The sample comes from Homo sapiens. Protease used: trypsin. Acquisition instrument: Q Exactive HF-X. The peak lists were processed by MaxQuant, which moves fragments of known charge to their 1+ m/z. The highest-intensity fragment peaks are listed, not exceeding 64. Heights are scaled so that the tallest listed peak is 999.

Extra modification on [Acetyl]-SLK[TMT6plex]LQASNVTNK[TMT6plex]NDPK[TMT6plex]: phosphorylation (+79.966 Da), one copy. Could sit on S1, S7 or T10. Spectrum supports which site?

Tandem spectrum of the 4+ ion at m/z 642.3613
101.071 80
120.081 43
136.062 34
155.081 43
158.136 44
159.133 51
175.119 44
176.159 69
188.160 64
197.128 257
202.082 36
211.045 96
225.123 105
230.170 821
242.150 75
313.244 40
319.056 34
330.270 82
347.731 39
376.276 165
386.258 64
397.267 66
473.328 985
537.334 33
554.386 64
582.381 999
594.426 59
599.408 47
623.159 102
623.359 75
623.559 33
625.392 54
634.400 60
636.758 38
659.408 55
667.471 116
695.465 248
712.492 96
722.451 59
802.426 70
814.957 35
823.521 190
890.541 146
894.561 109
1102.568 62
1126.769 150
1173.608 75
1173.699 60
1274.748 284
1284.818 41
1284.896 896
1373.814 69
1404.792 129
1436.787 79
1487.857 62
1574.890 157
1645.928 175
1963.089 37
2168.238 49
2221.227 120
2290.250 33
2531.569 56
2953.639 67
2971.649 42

The site is S1, that is, [Acetyl]-S[Phospho]LK[TMT6plex]LQASNVTNK[TMT6plex]NDPK[TMT6plex]. Fits S1, not S7: y10 at 1574.890 and y11 at 1645.928. A modification at S1 accounts for y7 at 1274.748, y10 at 1574.890 and y11 at 1645.928, whereas one at T10 does not.

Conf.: secure, 99%
What each peak is:
| m/z | ion |
|---|---|
| 376.28 | y1 |
| 473.33 | y2 |
| 1173.70 | y6 |
| 1274.75 | y7 |
| 1373.81 | y8 |
| 1487.86 | y9 |
| 1574.89 | y10 |
| 1645.93 | y11 |
| 814.96 | y11-17^2 |
| 225.12 | b2-98 |
| 582.38 | b3-98 |
| 695.47 | b4-98 |
| 823.52 | b5-98 |
| 894.56 | b6-98 |
| 202.08 | int SN |
| 242.15 | int LQ |
| 599.41 | int K[TMT6plex]LQ |
| 712.49 | int LK[TMT6plex]LQ |
| 101.07 | immonium Q |
| 230.17 | tag ion |